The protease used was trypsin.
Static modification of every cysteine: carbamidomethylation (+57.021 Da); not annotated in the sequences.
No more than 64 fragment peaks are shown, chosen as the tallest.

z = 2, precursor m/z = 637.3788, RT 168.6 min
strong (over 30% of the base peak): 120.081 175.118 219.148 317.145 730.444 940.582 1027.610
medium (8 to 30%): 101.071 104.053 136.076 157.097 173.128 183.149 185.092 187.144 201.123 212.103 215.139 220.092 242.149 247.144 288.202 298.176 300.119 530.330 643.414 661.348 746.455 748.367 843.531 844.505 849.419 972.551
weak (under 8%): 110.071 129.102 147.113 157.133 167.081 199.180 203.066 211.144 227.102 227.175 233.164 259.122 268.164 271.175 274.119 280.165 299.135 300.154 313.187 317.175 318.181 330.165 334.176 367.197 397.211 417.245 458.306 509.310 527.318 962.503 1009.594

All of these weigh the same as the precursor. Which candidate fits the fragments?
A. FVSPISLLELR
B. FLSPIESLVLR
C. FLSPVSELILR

A, namely FVSPISLLELR. Count of matched b and y ions: 11 for A, 2 for B and 4 for C.

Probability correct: 0.99
Labelled peaks: 175.118 is y1; 288.202 is y2; 417.245 is y3; 530.330 is y4; 643.414 is y5; 730.444 is y6; 843.531 is y7; 940.582 is y8; 1027.610 is y9; 247.144 is b2; 334.176 is b3; 271.175 is y2-NH3; 1009.594 is y9-H2O; 219.148 is a2; 157.097 is int(SP-CO); 167.081 is int(SP-H2O); 183.149 is int(PI-CO); 185.092 is int(SP); 199.180 is int(LL-CO); 211.144 is int(PI); 227.175 is int(LL); 280.165 is int(SPI-H2O); 298.176 is int(SPI); 120.081 is F immonium
Likely interfering peptide: TVEMLQNMITSGMNIAR, 3+, precursor 636.98. Ions: 201.123 is b2; 330.165 is b3; 661.348 is y6; 849.419 is y8; 962.503 is y9